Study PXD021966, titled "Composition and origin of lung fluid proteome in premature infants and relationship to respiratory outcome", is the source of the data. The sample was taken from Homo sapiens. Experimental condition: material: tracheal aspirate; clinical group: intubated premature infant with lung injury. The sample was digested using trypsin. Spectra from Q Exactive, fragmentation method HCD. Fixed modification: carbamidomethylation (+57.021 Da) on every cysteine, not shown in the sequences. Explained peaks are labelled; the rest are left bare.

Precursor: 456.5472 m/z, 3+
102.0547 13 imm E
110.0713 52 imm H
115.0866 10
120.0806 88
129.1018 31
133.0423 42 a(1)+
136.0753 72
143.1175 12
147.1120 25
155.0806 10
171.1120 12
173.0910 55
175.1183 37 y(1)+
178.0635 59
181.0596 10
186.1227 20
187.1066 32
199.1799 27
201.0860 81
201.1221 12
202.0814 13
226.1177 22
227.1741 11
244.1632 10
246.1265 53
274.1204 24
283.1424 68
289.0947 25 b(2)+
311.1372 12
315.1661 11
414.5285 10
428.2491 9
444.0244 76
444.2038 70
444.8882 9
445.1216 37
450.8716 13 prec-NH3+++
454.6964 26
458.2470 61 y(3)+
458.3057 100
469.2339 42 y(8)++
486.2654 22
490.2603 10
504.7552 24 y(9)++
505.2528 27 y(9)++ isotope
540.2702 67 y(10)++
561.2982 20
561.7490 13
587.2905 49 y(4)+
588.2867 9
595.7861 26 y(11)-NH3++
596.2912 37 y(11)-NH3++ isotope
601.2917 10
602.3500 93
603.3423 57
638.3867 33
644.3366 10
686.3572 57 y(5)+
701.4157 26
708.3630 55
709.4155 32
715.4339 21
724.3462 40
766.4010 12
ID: CQAAGGHVEPWR
Reliability: 99%
Chemical formula: C58H86N20O17S; Error: -0.2 ppm; Bonds covered: 7 of 11; Protein match: IgGFc-binding protein (FCGBP, Q9Y6R7); Measured neutral mass: 1366.620 Da